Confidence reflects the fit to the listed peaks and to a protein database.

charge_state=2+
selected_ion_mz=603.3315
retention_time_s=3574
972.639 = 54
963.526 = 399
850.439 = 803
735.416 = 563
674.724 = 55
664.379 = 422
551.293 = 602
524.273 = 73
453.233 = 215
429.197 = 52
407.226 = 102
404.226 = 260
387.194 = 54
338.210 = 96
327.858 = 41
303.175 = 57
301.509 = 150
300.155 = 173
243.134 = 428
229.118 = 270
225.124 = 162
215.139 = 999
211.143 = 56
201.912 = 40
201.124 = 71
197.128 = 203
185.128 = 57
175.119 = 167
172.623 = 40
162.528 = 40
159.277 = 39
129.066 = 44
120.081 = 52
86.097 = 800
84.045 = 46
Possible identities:
1. ELLDALFTQR (confident, 99%)
Modified residues: none | Chemical formula: C54H88N14O17 | Mass error: +2.7 ppm | Bonds covered: 8 of 9 | Order not fixed by the main ion series: E1-L2
Explained peaks: a2 215.139, y7 850.439, imm L/I 86.097, y4 551.293, y6 735.416, b2 243.134, y5 664.379, y8 963.526, internal LD 229.118, y3 404.226, b4-H2O 453.233, internal LDA 300.155, y1 175.119, b2-H2O 225.124, b3-H2O 338.210, b5-H2O 524.273, internal LD-CO 201.124, y2 303.175, internal AL 185.128, y3-NH3 387.194, imm F 120.081, imm E-H2O 84.045

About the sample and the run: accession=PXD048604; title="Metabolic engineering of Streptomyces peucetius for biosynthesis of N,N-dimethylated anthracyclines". The biological source of the sample is Streptomyces peucetius subsp. caesius. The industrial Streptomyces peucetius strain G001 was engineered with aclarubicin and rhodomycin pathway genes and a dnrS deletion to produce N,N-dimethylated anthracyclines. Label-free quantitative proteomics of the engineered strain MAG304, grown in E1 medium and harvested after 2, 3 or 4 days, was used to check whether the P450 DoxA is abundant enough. Enzyme: trypsin. Instrument and fragmentation method: Q Exactive HF, HCD.